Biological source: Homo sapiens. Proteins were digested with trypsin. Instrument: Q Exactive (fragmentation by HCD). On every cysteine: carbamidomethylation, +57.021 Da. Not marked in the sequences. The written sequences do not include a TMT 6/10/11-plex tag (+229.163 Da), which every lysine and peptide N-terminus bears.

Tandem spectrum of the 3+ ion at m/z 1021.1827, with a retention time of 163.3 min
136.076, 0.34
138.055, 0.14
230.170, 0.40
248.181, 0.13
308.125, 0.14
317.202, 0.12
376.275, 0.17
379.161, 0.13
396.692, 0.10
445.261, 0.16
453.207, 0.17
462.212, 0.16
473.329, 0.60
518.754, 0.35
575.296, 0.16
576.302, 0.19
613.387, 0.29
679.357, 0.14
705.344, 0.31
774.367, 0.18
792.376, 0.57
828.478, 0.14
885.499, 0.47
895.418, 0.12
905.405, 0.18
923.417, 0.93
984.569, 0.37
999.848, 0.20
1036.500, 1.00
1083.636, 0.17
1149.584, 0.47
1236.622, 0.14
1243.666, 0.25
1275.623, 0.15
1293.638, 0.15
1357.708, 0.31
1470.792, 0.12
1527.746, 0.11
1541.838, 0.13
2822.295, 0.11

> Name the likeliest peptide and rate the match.
SQMESMLISGYALNCVVGSQGM(+15.99)PK
How sure: 99%

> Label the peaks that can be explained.
y(1) (376.275), y(2) (473.329), b(1) (317.202), b(2) (445.261), b(3) (576.302), b(4) (705.344), b(5) (792.376), b(6) (923.417), b(7) (1036.500), b(8) (1149.584), b(9) (1236.622), b(10) (1293.638), b(12) (1527.746), y(4)-64 (613.387), y(6)-64 (828.478), y(7)-64 (885.499), y(8)-64 (984.569), y(9)-64 (1083.636), y(10)-64 (1243.666), y(11)-64 (1357.708), y(12)-64 (1470.792), y(13)-64 (1541.838), b(5)-18 (774.367), b(6)-18 (905.405), b(10)-18 (1275.623), a(6) (895.418), precursor-64^3 (999.848), SGY internal (308.125), SGYA internal (379.161), Imm-Y (136.076), tag ion (230.170)

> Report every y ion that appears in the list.
y1 and y2.

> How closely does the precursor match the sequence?
Using the theoretical m/z of 1021.1792, one obtains an error of +3.4 ppm.

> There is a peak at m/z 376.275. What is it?
m/z 376.275 represents y(1), namely the last residue (K), charge 1+.

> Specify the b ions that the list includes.
b1, b2, b3, b4, b5, b6, b7, b8, b9, b10 and b12.